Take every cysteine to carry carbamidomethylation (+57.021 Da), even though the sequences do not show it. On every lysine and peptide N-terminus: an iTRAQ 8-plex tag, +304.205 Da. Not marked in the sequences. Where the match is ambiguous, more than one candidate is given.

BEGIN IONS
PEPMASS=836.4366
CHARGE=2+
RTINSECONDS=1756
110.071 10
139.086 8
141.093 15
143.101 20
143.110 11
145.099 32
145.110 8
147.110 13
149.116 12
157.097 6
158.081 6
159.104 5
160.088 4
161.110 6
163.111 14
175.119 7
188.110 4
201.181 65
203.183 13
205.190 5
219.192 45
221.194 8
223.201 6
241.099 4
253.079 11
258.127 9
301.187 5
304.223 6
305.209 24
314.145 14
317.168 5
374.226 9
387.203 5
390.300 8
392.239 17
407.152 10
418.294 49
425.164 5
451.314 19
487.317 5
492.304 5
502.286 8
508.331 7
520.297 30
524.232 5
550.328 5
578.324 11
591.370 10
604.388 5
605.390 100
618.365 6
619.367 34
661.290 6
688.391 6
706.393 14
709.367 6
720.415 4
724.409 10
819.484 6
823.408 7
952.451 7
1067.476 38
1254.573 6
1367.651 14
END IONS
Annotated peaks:
305.21 cleaved tag
390.30 a1
418.29 b1
451.31 y1
508.33 y2
550.33 a2
578.32 b2
605.39 y3
709.37 b3
720.42 y4
823.41 b4
952.45 b5
1067.48 b6
1254.57 y8
Possible sequences:
  ICMNEDPGK (99%)
Calculated mass: 1670.8581 Da
Precursor mass error: +0.3 ppm
Bonds covered: 8 of 8
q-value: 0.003
Residues the ladder does not order: none

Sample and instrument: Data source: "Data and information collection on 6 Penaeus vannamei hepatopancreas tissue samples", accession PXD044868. The sample comes from Penaeus vannamei. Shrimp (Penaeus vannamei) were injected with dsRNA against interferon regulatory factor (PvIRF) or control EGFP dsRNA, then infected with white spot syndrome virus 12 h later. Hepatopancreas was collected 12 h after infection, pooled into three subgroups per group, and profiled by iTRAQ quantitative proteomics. Sample conditions: material: hepatopancreas; treatment: white spot syndrome virus infection; time: 12 h post infection. Digest: trypsin. MS instrument: Q Exactive HF.